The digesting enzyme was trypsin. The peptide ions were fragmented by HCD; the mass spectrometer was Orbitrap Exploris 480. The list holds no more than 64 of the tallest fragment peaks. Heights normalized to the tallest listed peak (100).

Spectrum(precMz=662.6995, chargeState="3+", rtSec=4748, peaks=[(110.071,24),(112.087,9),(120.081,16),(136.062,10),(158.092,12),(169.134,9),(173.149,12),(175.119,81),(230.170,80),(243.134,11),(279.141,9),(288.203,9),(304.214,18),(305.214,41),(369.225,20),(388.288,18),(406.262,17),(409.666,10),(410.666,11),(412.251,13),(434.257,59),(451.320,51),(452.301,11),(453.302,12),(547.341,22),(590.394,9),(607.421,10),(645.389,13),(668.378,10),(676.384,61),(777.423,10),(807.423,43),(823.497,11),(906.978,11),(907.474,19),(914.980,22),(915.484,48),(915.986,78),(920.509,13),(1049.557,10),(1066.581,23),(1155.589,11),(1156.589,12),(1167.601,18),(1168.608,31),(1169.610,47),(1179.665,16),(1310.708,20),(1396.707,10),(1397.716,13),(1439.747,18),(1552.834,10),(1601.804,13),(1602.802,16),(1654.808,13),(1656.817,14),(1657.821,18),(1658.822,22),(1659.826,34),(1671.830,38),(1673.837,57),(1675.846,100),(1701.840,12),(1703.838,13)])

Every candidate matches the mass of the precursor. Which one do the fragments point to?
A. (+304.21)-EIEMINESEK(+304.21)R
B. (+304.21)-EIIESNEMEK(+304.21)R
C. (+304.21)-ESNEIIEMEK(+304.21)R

The answer is A, (+304.21)-EIEMINESEK(+304.21)R. Matching the b and y ions to the spectrum gives 15 for A, 7 for B and 6 for C.

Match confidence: confident, 99%
Fragment assignments: 112.087 [immonium R-NH3] | 158.092 [y1-NH3] | 175.119 [y1] | 304.214 [y2++] | 305.214 [intact tag] | 406.262 [a1] | 412.251 [y4++] | 434.257 [b1] | 547.341 [b2] | 590.394 [y2-NH3] | 607.421 [y2] | 676.384 [b3] | 807.423 [b4] | 823.497 [y4] | 920.509 [b5] | 1049.557 [y6-NH3] | 1066.581 [y6] | 1179.665 [y7] | 1310.708 [y8] | 1439.747 [y9] | 1552.834 [y10]